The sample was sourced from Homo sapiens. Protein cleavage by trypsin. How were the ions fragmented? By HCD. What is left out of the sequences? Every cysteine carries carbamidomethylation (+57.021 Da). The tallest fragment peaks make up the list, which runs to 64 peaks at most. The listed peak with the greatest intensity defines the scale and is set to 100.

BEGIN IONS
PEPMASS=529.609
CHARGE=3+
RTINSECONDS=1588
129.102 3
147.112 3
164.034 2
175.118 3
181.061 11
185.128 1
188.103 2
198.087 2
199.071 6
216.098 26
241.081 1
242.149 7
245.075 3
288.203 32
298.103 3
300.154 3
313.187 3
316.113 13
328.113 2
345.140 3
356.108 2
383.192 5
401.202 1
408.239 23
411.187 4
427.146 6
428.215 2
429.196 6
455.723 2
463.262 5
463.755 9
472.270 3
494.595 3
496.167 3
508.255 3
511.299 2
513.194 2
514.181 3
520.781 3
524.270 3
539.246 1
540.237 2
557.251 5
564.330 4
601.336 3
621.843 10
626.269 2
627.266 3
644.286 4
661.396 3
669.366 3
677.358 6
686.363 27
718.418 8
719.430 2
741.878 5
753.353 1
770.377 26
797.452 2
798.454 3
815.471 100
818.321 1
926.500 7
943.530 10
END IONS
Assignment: SQEDALQPGSTRVAK (confidence 99%)
PTMs: none; Bond coverage: 8 of 14; Neutral mass: 1585.805 Da; Residues the ladder does not order: S1-Q2, A5-L6, S10-A14
Peak identities: 815.471 = y_8, 686.363 = y_13++, 216.098 = b_2, 408.239 = y_8++, 316.113 = internal EDA, 621.843 = y_12++, 943.530 = y_9, 463.755 = y_9-NH3++, 718.418 = y_7, 926.500 = y_9-NH3, 242.149 = internal LQ, 677.358 = y_13-H2O++, 199.071 = b_2-NH3, 429.196 = internal EDAL, 741.878 = y_14-NH3++, 463.262 = y_9-H2O++, 644.286 = b_6, 564.330 = y_11++, 345.140 = b_3, 129.102 = y_1-H2O, 514.181 = b_5-NH3, 147.112 = y_1, 472.270 = y_9++, 298.103 = internal EDA-H2O, 245.075 = internal ED, 661.396 = y_6, 313.187 = internal ALQ, 300.154 = internal DAL, 627.266 = b_6-NH3, 513.194 = b_5-H2O, 328.113 = b_3-NH3, 428.215 = internal DALQ, 198.087 = b_2-H2O, 188.103 = a_2, 185.128 = internal AL